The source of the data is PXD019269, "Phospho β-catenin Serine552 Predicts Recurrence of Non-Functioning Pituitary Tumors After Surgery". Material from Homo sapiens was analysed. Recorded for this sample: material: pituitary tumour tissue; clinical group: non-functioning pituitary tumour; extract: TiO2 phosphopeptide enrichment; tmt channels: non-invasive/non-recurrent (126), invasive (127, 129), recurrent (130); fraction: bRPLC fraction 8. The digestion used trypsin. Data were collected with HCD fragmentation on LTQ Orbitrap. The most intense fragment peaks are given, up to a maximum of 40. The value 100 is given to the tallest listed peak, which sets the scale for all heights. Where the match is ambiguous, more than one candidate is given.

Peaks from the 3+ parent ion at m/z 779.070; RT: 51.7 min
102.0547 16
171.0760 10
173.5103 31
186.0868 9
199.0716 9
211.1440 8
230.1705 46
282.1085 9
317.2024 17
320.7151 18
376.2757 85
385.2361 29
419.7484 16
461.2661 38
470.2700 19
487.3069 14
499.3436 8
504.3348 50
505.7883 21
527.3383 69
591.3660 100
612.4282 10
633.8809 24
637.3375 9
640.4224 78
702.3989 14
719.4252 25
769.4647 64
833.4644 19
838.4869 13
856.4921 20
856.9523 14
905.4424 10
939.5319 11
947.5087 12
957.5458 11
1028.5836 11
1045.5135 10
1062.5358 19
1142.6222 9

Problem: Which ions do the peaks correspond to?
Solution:
ion	m/z
y1 +K(+229.16)	376.2757
y2 +Q	504.3348
y3 +S	591.3660
y4 +Q	719.4252
y5 +N	833.4644
y6 +N	947.5087
y7 +D	1062.5358
b1 +(+229.16)-S	317.2024
b3 +PL	527.3383
b4 +I	640.4224
b5 +E	769.4647
b6 +S	856.4921
b7 +T	957.5458
b8 +A	1028.5836
b9 +N	1142.6222
y2-NH3	487.3069
y4-NH3	702.3989
y7-NH3	1045.5135
b6-H2O	838.4869
b7-H2O	939.5319
a3	499.3436
a4	612.4282
AN internal	186.0868
PL internal	211.1440
imm(E)	102.0547
intact tag	230.1705

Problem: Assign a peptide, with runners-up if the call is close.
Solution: {"(+229.16)-SPLIESTANMDNNQSQK(+229.16)": "99%"}

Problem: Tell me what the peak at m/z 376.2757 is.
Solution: mz=376.2757; ion=y1; description=the last residue (K), charge 1+